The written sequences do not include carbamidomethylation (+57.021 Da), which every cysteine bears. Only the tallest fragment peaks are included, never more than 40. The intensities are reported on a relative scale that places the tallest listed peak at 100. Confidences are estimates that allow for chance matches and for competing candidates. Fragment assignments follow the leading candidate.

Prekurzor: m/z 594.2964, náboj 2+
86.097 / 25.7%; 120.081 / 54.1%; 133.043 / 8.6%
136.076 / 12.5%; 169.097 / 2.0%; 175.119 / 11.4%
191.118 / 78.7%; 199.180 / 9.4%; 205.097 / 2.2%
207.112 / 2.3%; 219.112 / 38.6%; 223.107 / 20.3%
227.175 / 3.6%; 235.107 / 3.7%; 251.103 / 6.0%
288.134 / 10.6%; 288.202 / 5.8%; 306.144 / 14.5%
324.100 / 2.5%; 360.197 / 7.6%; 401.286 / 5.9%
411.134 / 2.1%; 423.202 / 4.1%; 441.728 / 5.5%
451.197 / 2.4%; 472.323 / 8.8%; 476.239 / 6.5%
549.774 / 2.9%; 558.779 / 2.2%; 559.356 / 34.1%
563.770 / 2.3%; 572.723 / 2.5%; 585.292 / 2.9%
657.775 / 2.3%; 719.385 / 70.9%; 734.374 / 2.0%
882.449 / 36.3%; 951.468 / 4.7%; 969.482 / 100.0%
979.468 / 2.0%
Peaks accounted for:
- imm L/I, 86.097
- imm F, 120.081
- imm C(cam), 133.043
- imm Y, 136.076
- y_1, 175.119
- a_2, 191.118
- int(LI-CO), 199.180
- int(FS-CO), 207.112
- b_2, 219.112
- int(SY-CO), 223.107
- int(LI), 227.175
- int(FS), 235.107
- int(SY), 251.103
- b_3-H2O, 288.134
- y_2, 288.202
- b_3, 306.144
- int(YC), 324.100
- y_6++, 360.197
- y_3, 401.286
- int(SYC), 411.134
- y_7++, 441.728
- b_4-H2O, 451.197
- y_4, 472.323
- y_8-H2O++, 476.239
- y_9-H2O++, 549.774
- y_9++, 558.779
- y_5, 559.356
- prec-H2O++, 585.292
- y_6, 719.385
- y_7, 882.449
- y_8-H2O, 951.468
- y_8, 969.482
Candidates, best first:
1. AFSYCSALIR, probability 0.99
Modified residues: only the fixed ones; Molecular formula: C53H82N14O15S; Precursor error: -1.9 ppm; Backbone bonds with an ion: 9 of 9; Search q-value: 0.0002; From protein: Zinc finger protein 184 (ZNF184, Q99676); Taxon: Homo sapiens

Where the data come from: Sampled organism(s): Homo sapiens. Sample details: strain: HEK293T; material: cells; genotype: FLAG-KAP1 overexpression. Proteolysis was carried out with trypsin. Acquired on Q Exactive with HCD.